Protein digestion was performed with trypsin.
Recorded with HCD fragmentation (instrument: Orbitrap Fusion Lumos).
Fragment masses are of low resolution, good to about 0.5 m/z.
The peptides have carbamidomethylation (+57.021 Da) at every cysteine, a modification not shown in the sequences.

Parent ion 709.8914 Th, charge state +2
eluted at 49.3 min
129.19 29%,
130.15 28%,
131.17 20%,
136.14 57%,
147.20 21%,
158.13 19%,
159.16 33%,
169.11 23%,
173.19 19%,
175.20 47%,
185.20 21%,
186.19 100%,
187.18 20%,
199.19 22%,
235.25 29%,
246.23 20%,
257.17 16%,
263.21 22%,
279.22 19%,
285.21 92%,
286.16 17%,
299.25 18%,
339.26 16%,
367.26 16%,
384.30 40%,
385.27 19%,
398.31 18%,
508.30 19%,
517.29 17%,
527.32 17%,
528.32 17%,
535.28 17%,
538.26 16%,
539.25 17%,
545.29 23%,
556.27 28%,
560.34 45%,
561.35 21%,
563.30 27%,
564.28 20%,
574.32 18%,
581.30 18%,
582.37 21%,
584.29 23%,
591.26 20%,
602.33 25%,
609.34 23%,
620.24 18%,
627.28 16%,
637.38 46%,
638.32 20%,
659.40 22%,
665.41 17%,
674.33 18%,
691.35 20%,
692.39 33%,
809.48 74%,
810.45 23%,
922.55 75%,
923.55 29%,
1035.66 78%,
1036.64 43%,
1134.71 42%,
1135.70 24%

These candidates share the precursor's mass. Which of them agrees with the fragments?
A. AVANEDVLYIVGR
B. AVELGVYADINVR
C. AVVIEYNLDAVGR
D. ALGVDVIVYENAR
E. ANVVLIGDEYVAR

(E)

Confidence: 0.99
Labelled peaks: b2 186.19; b3 285.21; y9 1035.66; y8 922.55; y7 809.48; immonium Y 136.14; y1 175.20; y5 637.38; y9 iso1 1036.64; y10 1134.71; b4 384.30; y8 iso1 923.55; y10 iso1 1135.70; y7 iso1 810.45; b2-NH3 169.11; y5 iso1 638.32; y2 246.23; y4 508.30; a2 or y1-NH3 158.13; a3 257.17; b4-NH3 367.26